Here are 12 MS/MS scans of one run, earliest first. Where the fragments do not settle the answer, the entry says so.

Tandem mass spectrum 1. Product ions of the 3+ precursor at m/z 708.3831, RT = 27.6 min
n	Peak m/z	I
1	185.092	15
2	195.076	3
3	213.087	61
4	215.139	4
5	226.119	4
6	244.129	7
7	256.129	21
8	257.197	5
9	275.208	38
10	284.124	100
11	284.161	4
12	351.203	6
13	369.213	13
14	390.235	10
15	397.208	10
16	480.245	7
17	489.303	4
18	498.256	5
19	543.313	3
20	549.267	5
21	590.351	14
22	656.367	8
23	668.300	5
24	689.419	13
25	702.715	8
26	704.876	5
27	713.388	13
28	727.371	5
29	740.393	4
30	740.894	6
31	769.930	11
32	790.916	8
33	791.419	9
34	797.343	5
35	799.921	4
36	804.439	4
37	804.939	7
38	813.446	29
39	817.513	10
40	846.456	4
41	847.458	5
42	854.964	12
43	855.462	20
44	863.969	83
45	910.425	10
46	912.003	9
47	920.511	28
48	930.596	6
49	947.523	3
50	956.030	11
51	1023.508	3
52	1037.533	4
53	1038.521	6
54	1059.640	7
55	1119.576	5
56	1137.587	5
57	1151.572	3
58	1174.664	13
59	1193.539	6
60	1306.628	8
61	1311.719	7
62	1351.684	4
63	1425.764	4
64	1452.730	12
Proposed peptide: [+26.0157]-EGAITSLNHDEIKVTVDKK
Assignment confidence: fairly confident
Matched intensity: 82%
Organism: Flavobacterium johnsoniae
Peak assignments:
y2 +KK 275.208
y3 +D 390.235
y4 +V 489.303
y5 +T 590.351
y6 +V 689.419
y7 +K 817.513
y8 +I 930.596
y9 +E 1059.640
y10 +D 1174.664
y11 +H 1311.719
y11++ 656.367
y12 +N 1425.764
y12++ 713.388
y13++ +L 769.930
y14++ +S 813.446
y15++ +T 863.969
y16++ +I 920.511
y17++ +A 956.030
b2 +[+26.0157]-EG 213.087
b3 +A 284.124
b4 +I 397.208
b5 +T 498.256
b11 1193.539
b12 +I 1306.628
y2-H2O 257.197
y12-NH3++ 704.876
y14-H2O++ 804.439
y14-NH3++ 804.939
y15-H2O++ 854.964
y15-NH3++ 855.462
y16-NH3++ 912.003
y17-NH3++ 947.523
b2-H2O 195.076
b5-H2O 480.245
a2 185.092
a3 256.129
a4 369.213
int(IT) 215.139
int(DK) 244.129

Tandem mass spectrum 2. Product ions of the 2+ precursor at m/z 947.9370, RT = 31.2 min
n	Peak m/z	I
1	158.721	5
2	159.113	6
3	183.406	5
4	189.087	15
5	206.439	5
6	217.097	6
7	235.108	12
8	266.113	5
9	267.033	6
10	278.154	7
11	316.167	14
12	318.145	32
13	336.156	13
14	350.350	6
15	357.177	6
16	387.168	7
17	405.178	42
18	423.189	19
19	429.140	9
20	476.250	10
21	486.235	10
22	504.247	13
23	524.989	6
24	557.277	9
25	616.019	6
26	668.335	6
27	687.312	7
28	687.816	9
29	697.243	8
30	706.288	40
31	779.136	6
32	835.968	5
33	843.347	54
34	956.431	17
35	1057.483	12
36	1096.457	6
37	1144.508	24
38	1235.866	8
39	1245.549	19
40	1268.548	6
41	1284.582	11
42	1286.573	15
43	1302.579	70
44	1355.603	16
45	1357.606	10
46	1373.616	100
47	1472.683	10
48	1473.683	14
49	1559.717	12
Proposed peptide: STFSVAGTSTLHD[-18.0106]W[+15.9949]EMK
Assignment confidence: fairly confident
Matched intensity: 76%
Organism: Flavobacterium johnsoniae
Peak assignments:
y2 +MK 278.154
y5 +D[-18.0106]W[+15.9949]E 706.288
y6 +H 843.347
y7 +L 956.431
y8 +T 1057.483
y9 +S 1144.508
y10 +T 1245.549
y11 +G 1302.579
y12 +A 1373.616
y12++ 687.312
y13 +V 1472.683
y14 +S 1559.717
b2 +ST 189.087
b3 +F 336.156
b4 +S 423.189
y12-H2O 1355.603
b3-H2O 318.145
b4-H2O 405.178
b5-H2O 504.247
int(FS-H2O) 217.097
int(FS) 235.108
int(D[-18.0106]W[+15.9949]E) 429.140
y12++ isotope 687.816
y13 isotope 1473.683

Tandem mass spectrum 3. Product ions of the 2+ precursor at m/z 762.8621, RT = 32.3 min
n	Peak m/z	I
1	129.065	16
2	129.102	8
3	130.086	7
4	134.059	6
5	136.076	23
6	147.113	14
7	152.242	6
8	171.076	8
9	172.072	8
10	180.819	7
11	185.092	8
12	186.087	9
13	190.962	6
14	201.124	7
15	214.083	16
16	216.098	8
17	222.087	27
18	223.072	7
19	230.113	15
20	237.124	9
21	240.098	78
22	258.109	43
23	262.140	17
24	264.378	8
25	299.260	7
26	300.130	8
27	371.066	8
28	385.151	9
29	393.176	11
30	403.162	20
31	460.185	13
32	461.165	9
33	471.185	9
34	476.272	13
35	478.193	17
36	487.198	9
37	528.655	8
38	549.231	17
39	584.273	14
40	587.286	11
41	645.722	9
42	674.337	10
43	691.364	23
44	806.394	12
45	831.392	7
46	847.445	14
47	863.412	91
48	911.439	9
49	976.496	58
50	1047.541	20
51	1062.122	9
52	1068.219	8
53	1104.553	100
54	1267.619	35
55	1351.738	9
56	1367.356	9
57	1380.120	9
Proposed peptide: [+42.0106]-NTYGALGDNTTIDK
Assignment confidence: fairly confident
Matched intensity: 70%
Organism: Flavobacterium johnsoniae
Peak assignments:
y1 +K 147.113
y2 +D 262.140
y4 +TI 476.272
y6 +NT 691.364
y7 +D 806.394
y8 +G 863.412
y9 +L 976.496
y10 +A 1047.541
y11 +G 1104.553
y12 +Y 1267.619
b2 +[+42.0106]-NT 258.109
b4 +YG 478.193
b5 +A 549.231
y1-H2O 129.102
y1-NH3 130.086
y6-NH3 674.337
b2-H2O 240.098
b3-H2O 403.162
b4-H2O 460.185
b4-NH3 461.165
a1 129.065
a2 230.113
a3 393.176
int(NT) 216.098
immonium Y 136.076

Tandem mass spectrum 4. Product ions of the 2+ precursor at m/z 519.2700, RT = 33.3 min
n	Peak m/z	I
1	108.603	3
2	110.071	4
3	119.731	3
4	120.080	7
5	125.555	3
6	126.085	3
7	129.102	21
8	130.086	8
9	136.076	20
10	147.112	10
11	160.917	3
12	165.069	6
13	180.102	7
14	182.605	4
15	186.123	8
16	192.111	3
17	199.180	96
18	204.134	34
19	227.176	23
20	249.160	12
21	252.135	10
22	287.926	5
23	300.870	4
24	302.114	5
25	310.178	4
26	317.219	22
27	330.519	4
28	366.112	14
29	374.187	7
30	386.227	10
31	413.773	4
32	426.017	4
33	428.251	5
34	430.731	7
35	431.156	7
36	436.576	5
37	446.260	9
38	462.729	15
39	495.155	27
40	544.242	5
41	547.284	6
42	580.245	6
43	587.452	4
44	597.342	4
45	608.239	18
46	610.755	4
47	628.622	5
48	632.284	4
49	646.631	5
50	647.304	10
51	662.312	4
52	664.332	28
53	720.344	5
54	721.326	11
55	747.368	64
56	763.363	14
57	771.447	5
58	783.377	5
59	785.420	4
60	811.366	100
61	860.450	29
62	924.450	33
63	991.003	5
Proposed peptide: LLM[+15.9949]W[+31.9898]EIGK
Assignment confidence: fairly confident
Matched intensity: 72%
Organism: Flavobacterium johnsoniae
Peak assignments:
y1 +K 147.112
y2 +G 204.134
y3 +I 317.219
y4 +E 446.260
y5 +W[+31.9898] 664.332
y6 +M[+15.9949] 811.366
y7 +L 924.450
y7++ 462.729
b2 +LL 227.176
b5 +M[+15.9949]W[+31.9898]E 721.326
y1-H2O 129.102
y1-NH3 130.086
y2-H2O 186.123
y4-H2O 428.251
y5-NH3 647.304
y6-CH4SO 747.368
y7-CH4SO 860.450
y7-CH4SO++ 430.731
a2 199.180
int(M[+15.9949]W[+31.9898]) 366.112
int(M[+15.9949]W[+31.9898]E) 495.155
int(LM[+15.9949]W[+31.9898]E) 608.239

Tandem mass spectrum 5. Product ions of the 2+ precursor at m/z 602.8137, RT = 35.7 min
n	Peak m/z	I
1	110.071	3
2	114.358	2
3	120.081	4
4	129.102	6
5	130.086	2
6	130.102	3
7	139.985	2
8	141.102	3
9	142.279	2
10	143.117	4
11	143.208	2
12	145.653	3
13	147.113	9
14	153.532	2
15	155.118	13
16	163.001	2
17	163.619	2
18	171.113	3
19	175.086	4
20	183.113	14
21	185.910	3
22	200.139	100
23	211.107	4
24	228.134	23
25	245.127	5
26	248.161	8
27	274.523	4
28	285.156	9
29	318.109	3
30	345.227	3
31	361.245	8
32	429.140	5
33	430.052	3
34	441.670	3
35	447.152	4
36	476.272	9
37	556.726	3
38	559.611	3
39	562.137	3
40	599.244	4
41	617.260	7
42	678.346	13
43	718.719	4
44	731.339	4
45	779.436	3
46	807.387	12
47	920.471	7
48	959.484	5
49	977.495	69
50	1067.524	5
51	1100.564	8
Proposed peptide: NIGLEW[+15.9949]DITK
Assignment confidence: fairly confident
Matched intensity: 70%
Organism: Flavobacterium johnsoniae
Peak assignments:
y1 +K 147.113
y2 +T 248.161
y3 +I 361.245
y4 +D 476.272
y5 +W[+15.9949] 678.346
y6 +E 807.387
y7 +L 920.471
y8 +G 977.495
b2 +NI 228.134
b3 +G 285.156
y1-H2O 129.102
y1-NH3 130.086
y8-H2O 959.484
b2-NH3 211.107
a2 200.139
int(IG-CO) 143.117
int(IG) 171.113
int(W[+15.9949]D) 318.109
int(EW[+15.9949]D-H2O) 429.140
int(EW[+15.9949]D) 447.152

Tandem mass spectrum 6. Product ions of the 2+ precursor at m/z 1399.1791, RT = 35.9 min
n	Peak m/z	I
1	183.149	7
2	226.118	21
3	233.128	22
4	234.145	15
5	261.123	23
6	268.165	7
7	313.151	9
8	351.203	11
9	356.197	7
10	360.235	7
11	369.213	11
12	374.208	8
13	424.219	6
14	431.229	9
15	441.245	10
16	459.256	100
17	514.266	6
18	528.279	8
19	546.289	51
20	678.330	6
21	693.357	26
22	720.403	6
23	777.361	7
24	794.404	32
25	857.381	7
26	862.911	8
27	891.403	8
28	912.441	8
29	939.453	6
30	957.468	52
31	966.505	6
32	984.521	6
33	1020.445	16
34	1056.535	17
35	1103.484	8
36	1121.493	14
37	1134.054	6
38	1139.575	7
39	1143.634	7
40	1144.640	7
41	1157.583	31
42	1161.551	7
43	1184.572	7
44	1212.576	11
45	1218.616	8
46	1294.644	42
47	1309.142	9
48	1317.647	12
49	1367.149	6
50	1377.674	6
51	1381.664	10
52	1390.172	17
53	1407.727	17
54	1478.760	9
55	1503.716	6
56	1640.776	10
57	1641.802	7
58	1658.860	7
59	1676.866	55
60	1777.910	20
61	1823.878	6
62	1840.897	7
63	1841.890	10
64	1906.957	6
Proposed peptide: YPIGTC[+71.0371]ANETPTALHTVYTFSPQSK
Assignment confidence: leaning
Peak assignments:
y2 +SK 234.145
y4 +PQ 459.256
y5 +S 546.289
y6 +F 693.357
y7 +T 794.404
y8 +Y 957.468
y9 +V 1056.535
y10 +T 1157.583
y11 +H 1294.644
y12 +L 1407.727
y13 +A 1478.760
y15 +PT 1676.866
y16 +T 1777.910
y17 +E 1906.957
y22++ 1212.576
y24++ +PI 1317.647
b2 +YP 261.123
b3 +I 374.208
b4 +G 431.229
b7 +TC[+71.0371]A 777.361
b8 +N 891.403
b9 +E 1020.445
b10 +T 1121.493
b14 1503.716
b15 +H 1640.776
b17 +TV 1840.897
y4-H2O 441.245
y5-H2O 528.279
y8-H2O 939.453
y10-H2O 1139.575
y15-H2O 1658.860
y24-NH3++ 1309.142
b3-H2O 356.197
b5-H2O 514.266
b10-H2O 1103.484
b17-NH3 1823.878
b17-NH3++ 912.441
b21-NH3++ 1161.551
a2 233.128
parent-H2O++ 1390.172
int(PQ) 226.118
int(PIG) 268.165
int(SPQ) 313.151
int(PIGT) 369.213
b17 isotope 1841.890

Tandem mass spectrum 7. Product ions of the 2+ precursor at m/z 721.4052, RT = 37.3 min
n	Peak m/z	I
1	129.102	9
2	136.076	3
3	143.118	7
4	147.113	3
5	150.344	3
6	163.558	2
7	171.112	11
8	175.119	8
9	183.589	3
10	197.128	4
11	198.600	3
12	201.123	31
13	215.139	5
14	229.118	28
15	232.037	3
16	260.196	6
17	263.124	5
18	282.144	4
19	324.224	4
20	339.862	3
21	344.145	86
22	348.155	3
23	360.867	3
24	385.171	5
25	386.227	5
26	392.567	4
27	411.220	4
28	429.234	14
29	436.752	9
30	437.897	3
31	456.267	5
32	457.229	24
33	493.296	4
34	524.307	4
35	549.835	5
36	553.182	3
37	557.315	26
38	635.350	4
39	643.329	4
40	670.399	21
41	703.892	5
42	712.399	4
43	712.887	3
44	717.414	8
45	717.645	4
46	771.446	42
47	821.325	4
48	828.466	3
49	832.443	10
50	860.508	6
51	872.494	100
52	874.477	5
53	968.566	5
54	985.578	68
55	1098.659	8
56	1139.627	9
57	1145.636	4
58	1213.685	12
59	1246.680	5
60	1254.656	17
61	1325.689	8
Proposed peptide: DIDILTTITH[+15.9949]KR
Assignment confidence: leaning
Peak assignments:
y1 +R 175.119
y3 +H[+15.9949]K 456.267
y4 +T 557.315
y5 +I 670.399
y6 +T 771.446
y6++ 386.227
y7 +T 872.494
y7++ 436.752
y8 +L 985.578
y8++ 493.296
y9 +I 1098.659
y9++ 549.835
y10 +D 1213.685
b2 +DI 229.118
b3 +D 344.145
b4 +I 457.229
a2 201.123
a4 429.234
parent-H2O++ 712.399
parent-NH3++ 712.887
int(LT-H2O) 197.128
int(LT) 215.139

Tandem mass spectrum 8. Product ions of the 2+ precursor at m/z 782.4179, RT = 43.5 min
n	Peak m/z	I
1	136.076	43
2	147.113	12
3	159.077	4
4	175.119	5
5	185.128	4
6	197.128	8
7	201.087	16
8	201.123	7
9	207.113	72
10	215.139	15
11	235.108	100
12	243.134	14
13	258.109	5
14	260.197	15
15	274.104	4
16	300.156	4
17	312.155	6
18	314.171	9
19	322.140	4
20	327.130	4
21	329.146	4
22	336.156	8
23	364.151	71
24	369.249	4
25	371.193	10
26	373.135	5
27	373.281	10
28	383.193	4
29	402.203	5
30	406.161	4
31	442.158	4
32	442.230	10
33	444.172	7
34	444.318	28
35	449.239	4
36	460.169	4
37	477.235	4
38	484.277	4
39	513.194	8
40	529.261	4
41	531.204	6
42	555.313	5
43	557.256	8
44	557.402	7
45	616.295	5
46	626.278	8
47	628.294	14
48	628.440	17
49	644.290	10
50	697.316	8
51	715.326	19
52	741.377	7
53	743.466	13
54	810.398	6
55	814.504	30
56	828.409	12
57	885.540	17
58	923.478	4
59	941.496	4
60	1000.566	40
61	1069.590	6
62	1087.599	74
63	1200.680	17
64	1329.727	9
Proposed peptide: YAELSN[+0.9840]AADAIAILK
Assignment confidence: confident
Matched intensity: 77%
Organism: Flavobacterium johnsoniae
Peak assignments:
y1 +K 147.113
y2 +L 260.197
y3 +I 373.281
y4 +A 444.318
y5 +I 557.402
y6 +A 628.440
y7 +D 743.466
y8 +A 814.504
y9 +A 885.540
y10 +N[+0.9840] 1000.566
y11 +S 1087.599
y12 +L 1200.680
y13 +E 1329.727
b2 +YA 235.108
b3 +E 364.151
b4 +L 477.235
y11-H2O 1069.590
a2 207.113
a3 336.156
a4 449.239
int(AI) 185.128
int(AE) 201.087
int(LS) 201.123
int(EL-CO) 215.139
int(EL) 243.134
int(N[+0.9840]AA) 258.109
int(SN[+0.9840]A) 274.104
int(DAI) 300.156
int(AEL) 314.171
int(AADA) 329.146
int(AIAI) 369.249
int(ADAI) 371.193
int(N[+0.9840]AAD) 373.135
immonium Y 136.076

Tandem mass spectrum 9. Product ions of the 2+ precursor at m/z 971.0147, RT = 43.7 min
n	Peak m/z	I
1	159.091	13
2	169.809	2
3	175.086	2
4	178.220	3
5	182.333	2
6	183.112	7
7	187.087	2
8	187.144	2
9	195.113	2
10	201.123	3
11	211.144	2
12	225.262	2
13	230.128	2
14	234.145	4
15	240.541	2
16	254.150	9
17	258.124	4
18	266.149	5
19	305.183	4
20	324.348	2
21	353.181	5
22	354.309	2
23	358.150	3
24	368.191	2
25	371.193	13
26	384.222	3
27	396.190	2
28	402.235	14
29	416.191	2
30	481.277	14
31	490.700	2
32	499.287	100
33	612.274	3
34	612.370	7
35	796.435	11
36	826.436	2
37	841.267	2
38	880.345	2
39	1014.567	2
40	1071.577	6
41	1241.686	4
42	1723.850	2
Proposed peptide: VTAWGNAGIGSIW[+15.9949]LPPASK
Assignment confidence: leaning
Peak assignments:
y2 +SK 234.145
y3 +A 305.183
y4 +P 402.235
y5 +P 499.287
y6 +L 612.370
y9 +SIW[+15.9949] 1014.567
y10 +G 1071.577
y12 +GI 1241.686
b2 +VT 201.123
y4-H2O 384.222
y5-H2O 481.277
y7-H2O 796.435
y16-H2O++ 826.436
b2-H2O 183.112
b3-H2O 254.150
b6-NH3 612.274
int(PP) 195.113
int(LP) 211.144
int(AW-CO) 230.128
int(AW) 258.124
int(PPA) 266.149
int(PPAS) 353.181
int(WGN) 358.150
int(TAWG) 416.191
immonium W 159.091

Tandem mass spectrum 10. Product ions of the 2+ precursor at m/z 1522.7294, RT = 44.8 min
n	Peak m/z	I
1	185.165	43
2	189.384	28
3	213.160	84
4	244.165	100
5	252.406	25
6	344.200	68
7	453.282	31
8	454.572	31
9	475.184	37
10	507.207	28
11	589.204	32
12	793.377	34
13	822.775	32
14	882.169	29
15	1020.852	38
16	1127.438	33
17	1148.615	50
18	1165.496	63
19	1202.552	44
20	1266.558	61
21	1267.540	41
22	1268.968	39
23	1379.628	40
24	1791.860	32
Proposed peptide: VIMVEDYQSSTALNLLTNEESSM[+15.9949]DIPK picked at isotope +1
Assignment confidence: fairly confident
Alternative assignments: VIMVEDYQSSTALN[+0.9840]LLTNEESSM[+15.9949]DIPK [doubtful]
Matched intensity: 58%
Organism: Flavobacterium johnsoniae
Peak assignments for the leading candidate:
y2 +PK 244.165
y7 793.377
y10 +NEE 1165.496
y11 +T 1266.558
y12 +L 1379.628
b2 +VI 213.160
b3 +M 344.200
y11-CH4SO 1202.552
a2 185.165
int(MVED) 475.184
int(VEDY) 507.207

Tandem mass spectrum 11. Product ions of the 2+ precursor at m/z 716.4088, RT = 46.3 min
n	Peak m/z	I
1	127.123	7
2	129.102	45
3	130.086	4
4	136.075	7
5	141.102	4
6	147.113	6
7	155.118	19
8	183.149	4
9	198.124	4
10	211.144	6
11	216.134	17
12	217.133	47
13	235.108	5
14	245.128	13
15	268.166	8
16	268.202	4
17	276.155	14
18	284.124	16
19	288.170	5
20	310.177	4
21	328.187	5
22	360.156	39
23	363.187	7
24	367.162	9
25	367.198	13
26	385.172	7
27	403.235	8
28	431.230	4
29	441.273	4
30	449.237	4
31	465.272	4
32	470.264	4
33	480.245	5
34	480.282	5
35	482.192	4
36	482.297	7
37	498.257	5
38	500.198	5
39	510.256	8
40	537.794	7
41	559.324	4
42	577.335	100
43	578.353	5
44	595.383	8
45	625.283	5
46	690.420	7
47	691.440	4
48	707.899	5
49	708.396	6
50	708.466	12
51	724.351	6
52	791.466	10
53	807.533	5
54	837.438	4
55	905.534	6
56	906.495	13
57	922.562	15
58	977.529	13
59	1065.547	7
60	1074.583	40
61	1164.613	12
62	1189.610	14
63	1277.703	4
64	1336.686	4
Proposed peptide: [+26.0157]-KLVDLLVDFSKE
Assignment confidence: fairly confident
Matched intensity: 26%
Organism: Flavobacterium johnsoniae
Peak assignments:
y2 +KE 276.155
y3 +S 363.187
y4 +F 510.256
y5 +D 625.283
y6 +V 724.351
y7 +L 837.438
y9 +DL 1065.547
y10 +V 1164.613
y11 +L 1277.703
b1 +[+26.0157]-K 155.118
b2 +L 268.202
b4 +VD 482.297
b5 +L 595.383
b6 +L 708.466
b7 +V 807.533
b8 +D 922.562
b4-NH3 465.272
b5-NH3 578.353
b6-NH3 691.440
b8-NH3 905.534
a1 127.123
parent-NH3++ 707.899
int(LVD) 328.187
int(LVDL) 441.273
parent-NH3++ isotope 708.396

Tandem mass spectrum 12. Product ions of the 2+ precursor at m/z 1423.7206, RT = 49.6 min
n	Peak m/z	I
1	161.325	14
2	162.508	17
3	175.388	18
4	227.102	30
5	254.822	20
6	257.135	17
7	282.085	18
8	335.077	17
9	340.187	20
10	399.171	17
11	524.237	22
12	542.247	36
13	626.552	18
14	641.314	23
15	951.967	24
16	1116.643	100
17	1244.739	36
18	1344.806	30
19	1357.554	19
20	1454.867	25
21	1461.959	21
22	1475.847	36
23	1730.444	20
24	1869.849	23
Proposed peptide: [+26.0157]-EALSDVEEGADMVMVKPGIAYLDIVR
Assignment confidence: tentative
Peak assignments:
y10 1116.643
y11 +K 1244.739
b2 +[+26.0157]-EA 227.102
b3 +L 340.187
b5 +SD 542.247
b6 +V 641.314
b5-H2O 524.237

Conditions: The sample analysed here came from Flavobacterium johnsoniae UW101. The sample: strain: UW101; extract: SDS-PAGE gel bands, trypsin digest. Digestion protease: trypsin. Acquisition instrument: Orbitrap Fusion Lumos.